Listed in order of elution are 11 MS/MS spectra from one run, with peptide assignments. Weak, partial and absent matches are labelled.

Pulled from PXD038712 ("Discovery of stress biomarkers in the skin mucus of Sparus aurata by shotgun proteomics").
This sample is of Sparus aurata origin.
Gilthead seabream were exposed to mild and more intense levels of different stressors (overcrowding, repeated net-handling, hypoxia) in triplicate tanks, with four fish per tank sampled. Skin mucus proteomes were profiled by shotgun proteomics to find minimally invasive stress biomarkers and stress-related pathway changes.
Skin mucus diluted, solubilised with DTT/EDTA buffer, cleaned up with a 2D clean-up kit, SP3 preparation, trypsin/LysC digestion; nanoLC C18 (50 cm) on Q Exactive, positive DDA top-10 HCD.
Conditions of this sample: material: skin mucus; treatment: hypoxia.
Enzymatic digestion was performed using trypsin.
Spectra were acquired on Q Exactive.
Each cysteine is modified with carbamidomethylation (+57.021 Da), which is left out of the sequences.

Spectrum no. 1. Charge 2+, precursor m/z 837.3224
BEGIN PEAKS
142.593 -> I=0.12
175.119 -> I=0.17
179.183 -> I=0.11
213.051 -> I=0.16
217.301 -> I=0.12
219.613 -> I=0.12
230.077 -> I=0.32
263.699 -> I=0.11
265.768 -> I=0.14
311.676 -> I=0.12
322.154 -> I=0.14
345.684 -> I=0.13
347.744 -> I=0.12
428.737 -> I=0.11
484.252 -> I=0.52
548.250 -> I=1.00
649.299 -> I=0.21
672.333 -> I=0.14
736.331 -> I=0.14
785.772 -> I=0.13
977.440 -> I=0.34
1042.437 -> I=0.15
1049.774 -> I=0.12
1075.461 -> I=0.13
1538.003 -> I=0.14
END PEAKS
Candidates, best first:
1) NDSDNSGTM[+15.9949]STPEM[+15.9949]R (prob. 90%)
Monoisotopic mass: 1672.6305 Da
Precursor error: -0.1 ppm
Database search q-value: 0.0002
Ion assignments:
y1+	175.119
b2-NH3+	213.051
b2+	230.077
y2+	322.154
y4-CH4SO+	484.252
y4+	548.250
y5+	649.299
y6-CH4SO+	672.333
y6+	736.331
y9-CH4SO+	977.440

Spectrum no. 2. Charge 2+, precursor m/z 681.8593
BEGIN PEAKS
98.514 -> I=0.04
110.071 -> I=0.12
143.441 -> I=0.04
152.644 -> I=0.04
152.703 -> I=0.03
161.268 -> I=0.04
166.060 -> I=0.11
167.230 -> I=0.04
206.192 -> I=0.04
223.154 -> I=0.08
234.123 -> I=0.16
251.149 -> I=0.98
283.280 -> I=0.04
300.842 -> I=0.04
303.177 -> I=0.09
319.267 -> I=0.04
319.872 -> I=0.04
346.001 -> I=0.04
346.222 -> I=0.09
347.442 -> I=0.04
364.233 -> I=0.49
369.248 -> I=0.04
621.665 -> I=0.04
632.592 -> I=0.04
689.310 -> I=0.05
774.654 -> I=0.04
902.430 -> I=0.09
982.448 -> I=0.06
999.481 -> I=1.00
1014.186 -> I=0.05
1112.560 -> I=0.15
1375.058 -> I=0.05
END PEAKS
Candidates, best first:
1) IHLQFTEFAEK (prob. 60%)
Ion assignments:
imm. H	110.071
a2+	223.154
b2+	251.149
b3-H2O+	346.222
b3+	364.233
y8-NH3+	982.448
y8+	999.481
y9+	1112.560

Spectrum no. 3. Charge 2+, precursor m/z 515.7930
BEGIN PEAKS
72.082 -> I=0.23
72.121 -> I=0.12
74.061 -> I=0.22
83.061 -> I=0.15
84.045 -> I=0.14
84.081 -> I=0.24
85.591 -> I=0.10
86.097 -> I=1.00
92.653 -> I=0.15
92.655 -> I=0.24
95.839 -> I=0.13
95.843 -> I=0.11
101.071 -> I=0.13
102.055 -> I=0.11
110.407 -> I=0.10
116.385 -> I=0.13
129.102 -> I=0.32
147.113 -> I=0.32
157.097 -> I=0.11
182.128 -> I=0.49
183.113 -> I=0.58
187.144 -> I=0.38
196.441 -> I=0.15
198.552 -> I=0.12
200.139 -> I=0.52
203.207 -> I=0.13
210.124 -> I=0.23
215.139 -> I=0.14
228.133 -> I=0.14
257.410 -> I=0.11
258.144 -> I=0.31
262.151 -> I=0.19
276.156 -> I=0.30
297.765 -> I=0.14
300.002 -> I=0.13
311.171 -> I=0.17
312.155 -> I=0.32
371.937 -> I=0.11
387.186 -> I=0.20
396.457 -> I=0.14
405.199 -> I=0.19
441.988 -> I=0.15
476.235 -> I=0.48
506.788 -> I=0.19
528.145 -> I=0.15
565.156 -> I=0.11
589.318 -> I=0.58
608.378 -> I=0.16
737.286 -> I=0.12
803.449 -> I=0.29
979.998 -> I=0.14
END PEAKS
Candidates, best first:
1) QVTLLAEEK (prob. 99%)
Monoisotopic mass: 1029.5706 Da
Precursor error: +0.8 ppm
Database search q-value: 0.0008
Species: Sparus aurata
Ion assignments:
imm. V	72.082
imm. T	74.061
imm. E-H2O	84.045
imm. K-NH3	84.081
imm. L/I	86.097
a1+	101.071
imm. E	102.055
y1-H2O+	129.102
y1+	147.113
int TL-CO	187.144
a2+	200.139
b2-H2O+	210.124
int TL	215.139
b2+	228.133
y2-H2O+	258.144
y2+	276.156
b3-H2O+	311.171
b3-NH3+	312.155
y3-H2O+	387.186
y3+	405.199
y4+	476.235
precursor-H2O++	506.788
y5+	589.318
b6-H2O+	608.378
y7+	803.449

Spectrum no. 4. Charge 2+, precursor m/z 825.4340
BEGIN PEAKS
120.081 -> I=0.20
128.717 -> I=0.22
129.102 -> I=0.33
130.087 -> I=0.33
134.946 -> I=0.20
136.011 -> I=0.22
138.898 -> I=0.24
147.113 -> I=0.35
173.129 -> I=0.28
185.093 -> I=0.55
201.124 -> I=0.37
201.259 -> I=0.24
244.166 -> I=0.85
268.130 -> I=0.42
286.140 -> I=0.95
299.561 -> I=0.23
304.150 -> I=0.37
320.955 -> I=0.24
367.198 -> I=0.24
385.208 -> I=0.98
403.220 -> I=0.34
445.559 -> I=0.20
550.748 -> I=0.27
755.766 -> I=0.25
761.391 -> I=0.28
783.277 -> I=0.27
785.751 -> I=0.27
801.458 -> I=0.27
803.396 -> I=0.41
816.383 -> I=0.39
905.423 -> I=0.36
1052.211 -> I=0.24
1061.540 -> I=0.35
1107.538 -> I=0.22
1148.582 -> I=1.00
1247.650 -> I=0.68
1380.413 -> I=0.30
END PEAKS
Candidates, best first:
1) TTTVVSSSSSLQEVPK (prob. 90%)
Monoisotopic mass: 1648.8519 Da
Precursor error: +0.9 ppm
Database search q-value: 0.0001
Species: Sparus aurata
Ion assignments:
y1-H2O+	129.102
y1-NH3+	130.087
y1+	147.113
int TV-CO	173.129
b2-H2O+	185.093
int TV	201.124
y2+	244.166
b3-H2O+	286.140
b3+	304.150
b4-H2O+	385.208
b4+	403.220
y10+	1061.540
y11+	1148.582
y12+	1247.650

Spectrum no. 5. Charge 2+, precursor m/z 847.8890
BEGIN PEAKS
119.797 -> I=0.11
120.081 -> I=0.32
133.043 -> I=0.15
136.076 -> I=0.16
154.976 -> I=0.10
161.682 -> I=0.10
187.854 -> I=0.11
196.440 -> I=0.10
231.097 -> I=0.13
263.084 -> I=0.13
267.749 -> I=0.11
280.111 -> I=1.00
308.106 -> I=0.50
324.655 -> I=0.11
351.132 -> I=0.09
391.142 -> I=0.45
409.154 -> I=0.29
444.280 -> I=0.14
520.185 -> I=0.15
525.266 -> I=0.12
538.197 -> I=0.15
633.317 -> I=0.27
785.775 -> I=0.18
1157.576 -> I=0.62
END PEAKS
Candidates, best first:
1) CFTEPVDNVDSLNGK (prob. 90%)
Monoisotopic mass: 1693.7618 Da
Precursor error: +1.0 ppm
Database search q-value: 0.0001
Species: Sparus aurata
Ion assignments:
imm. F	120.081
a1+	133.043
int TE	231.097
a2+	280.111
b2+	308.106
b3-H2O+	391.142
b3+	409.154
b4-H2O+	520.185
int PVDNV	525.266
b4+	538.197
y6+	633.317
y11+	1157.576

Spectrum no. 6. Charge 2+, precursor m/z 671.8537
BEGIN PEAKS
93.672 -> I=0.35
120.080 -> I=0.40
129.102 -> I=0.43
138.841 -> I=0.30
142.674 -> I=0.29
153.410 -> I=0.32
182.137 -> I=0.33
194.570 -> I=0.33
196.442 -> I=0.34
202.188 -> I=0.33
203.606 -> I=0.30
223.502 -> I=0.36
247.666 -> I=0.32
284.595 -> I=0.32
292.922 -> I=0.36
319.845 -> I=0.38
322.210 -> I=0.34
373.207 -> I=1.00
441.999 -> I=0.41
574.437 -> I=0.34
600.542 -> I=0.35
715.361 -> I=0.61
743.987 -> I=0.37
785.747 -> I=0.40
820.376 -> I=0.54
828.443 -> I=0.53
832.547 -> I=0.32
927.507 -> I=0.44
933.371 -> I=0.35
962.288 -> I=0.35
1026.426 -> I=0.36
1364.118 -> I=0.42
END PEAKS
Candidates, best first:
1) MGVQVIINDPEK (prob. 90%)
Monoisotopic mass: 1341.6962 Da
Precursor error: -2.5 ppm
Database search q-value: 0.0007
Species: Sparus aurata
Ion assignments:
y1-H2O+	129.102
y3+	373.207
y6+	715.361
y7+	828.443
y8+	927.507

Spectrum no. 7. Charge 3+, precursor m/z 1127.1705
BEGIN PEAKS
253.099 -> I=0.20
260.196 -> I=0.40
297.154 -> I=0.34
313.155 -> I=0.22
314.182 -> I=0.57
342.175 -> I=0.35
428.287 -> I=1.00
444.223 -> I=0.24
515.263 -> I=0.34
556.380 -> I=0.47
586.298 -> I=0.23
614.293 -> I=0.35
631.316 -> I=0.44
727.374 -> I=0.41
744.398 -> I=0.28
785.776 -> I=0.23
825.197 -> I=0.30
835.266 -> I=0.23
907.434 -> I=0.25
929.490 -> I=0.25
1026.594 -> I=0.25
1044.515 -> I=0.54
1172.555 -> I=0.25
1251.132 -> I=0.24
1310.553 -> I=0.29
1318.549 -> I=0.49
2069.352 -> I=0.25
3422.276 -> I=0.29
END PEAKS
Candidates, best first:
1) GGNIFAALSQSQSDDEDEEDNLDEEDKPAIK (prob. 90%)
Monoisotopic mass: 3378.4859 Da
Precursor error: +1.1 ppm
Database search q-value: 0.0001
Species: Sparus aurata
Ion assignments:
y2+	260.196
a4+	314.182
b4+	342.175
y4+	428.287
y5+	556.380
b7-NH3+	614.293
b7+	631.316
b8-NH3+	727.374
b8+	744.398
y8+	929.490
y9+	1044.515
y23++	1318.549

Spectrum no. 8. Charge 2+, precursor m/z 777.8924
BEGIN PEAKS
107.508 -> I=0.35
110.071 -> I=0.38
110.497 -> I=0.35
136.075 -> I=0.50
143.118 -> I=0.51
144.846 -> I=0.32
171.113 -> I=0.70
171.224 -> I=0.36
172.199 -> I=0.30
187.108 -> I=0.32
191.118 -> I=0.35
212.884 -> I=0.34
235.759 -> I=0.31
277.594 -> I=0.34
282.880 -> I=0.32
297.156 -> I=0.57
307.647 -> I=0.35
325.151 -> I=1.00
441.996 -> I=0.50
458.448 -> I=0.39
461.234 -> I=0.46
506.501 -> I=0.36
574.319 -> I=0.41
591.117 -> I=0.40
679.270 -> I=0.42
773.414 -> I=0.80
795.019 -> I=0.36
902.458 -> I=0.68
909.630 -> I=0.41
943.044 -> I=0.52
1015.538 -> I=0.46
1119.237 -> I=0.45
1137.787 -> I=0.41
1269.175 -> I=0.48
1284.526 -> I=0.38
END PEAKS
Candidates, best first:
1) [-17.0265]-QNVSQLEAQLQDAK (prob. 90%)
Monoisotopic mass: 1553.7686 Da
Precursor error: +1.1 ppm
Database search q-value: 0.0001
Species: Sparus aurata
Ion assignments:
a3+	297.156
b3+	325.151
y4+	461.234
y5+	574.319
y7+	773.414
y8+	902.458
y9+	1015.538

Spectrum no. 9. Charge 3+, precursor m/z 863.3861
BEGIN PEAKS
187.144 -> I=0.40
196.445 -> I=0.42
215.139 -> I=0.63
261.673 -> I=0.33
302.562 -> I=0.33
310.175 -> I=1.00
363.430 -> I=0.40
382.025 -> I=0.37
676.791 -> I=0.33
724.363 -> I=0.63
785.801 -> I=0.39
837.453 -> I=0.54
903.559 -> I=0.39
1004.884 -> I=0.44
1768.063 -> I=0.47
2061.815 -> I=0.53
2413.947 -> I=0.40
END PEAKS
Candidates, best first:
1) ITLDDANM[+15.9949]ENCSEELLWLDYK (prob. 60%)
Ion assignments:
a2+	187.144
b2+	215.139
y2+	310.175
y5+	724.363
y6+	837.453

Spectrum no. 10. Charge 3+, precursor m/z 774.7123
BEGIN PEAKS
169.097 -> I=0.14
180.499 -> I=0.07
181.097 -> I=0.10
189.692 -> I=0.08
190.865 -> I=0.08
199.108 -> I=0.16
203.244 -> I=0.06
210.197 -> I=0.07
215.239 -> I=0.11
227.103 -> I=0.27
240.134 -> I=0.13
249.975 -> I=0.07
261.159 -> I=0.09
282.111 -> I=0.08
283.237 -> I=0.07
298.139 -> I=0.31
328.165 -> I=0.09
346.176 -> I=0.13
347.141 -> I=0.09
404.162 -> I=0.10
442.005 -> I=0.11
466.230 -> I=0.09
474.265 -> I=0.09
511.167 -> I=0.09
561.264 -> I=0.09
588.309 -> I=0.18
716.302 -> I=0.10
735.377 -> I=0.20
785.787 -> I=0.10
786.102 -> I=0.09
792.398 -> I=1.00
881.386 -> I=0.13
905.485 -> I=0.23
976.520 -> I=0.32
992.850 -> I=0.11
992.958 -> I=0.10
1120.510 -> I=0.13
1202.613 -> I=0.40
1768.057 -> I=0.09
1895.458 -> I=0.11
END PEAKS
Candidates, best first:
1) LFCDPTFPAAPEALGFNELGR (prob. 90%)
Monoisotopic mass: 2321.1151 Da
Precursor error: +0.0 ppm
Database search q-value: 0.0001
Ion assignments:
int PA	169.097
int PT-H2O	181.097
int PT	199.108
int PE	227.103
int PAA	240.134
b2+	261.159
int APE	298.139
int PTF-H2O	328.165
int PTF	346.176
int PAAPE	466.230
y4+	474.265
y5+	588.309
b6-H2O+	716.302
y6+	735.377
y7+	792.398
b7+	881.386
y8+	905.485
y9+	976.520
b10+	1120.510
y11+	1202.613

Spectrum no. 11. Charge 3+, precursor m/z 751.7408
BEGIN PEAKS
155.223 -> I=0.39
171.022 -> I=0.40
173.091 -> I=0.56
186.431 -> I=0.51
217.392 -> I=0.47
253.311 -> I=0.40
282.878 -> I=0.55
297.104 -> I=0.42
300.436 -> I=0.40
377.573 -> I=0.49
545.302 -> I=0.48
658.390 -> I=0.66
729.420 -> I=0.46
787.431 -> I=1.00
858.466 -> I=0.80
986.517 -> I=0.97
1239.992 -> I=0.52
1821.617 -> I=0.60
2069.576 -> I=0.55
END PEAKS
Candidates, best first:
1) TAEALEQQLVALQAEIEQLR (prob. 90%)
Monoisotopic mass: 2252.2012 Da
Precursor error: -0.3 ppm
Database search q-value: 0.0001
Species: Sparus aurata
Ion assignments:
b2+	173.091
y4+	545.302
y5+	658.390
y6+	787.431
y7+	858.466
y8+	986.517